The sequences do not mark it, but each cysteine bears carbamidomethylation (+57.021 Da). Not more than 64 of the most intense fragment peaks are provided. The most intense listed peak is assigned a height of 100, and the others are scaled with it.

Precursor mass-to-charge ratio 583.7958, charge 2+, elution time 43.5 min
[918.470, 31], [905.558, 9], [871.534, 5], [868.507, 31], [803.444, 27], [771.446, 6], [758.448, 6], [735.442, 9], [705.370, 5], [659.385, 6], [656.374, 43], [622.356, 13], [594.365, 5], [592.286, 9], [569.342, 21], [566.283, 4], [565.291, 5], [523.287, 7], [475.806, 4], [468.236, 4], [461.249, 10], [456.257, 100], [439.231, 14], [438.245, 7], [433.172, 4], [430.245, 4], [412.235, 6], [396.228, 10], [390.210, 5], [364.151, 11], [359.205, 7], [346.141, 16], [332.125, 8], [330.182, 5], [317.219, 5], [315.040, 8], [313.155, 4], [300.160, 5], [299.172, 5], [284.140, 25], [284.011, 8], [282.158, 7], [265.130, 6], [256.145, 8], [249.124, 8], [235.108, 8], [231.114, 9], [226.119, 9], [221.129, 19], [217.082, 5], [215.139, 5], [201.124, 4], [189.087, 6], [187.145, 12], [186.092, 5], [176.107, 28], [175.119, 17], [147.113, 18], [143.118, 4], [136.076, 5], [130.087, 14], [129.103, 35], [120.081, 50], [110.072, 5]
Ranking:
  FTDFSLPPSR | 99%
Theoretical neutral mass: 1165.5768 Da
Precursor mass error: +0.2 ppm
Explained intensity: 50%
Bonds covered: 7 of 9
Source protein: FMR1-interacting protein NUFIP1 (NUFIP1, Q9UHK0)
Species: Homo sapiens
Measured neutral mass: 1165.577 Da
Fragment assignments: {"175.119": "y1", "359.205": "y3", "456.257": "y4", "569.342": "y5", "656.374": "y6", "803.444": "y7", "918.470": "y8", "249.124": "b2", "364.151": "b3", "438.245": "y4-H2O", "439.231": "y4-NH3", "231.114": "b2-H2O", "346.141": "b3-H2O", "221.129": "a2", "189.087": "internal TD-CO", "201.124": "internal SL", "217.082": "internal TD", "235.108": "internal FS", "120.081": "F immonium"}

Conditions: Taxonomy: Homo sapiens. Digestion was done with trypsin. Fragmentation technique: HCD.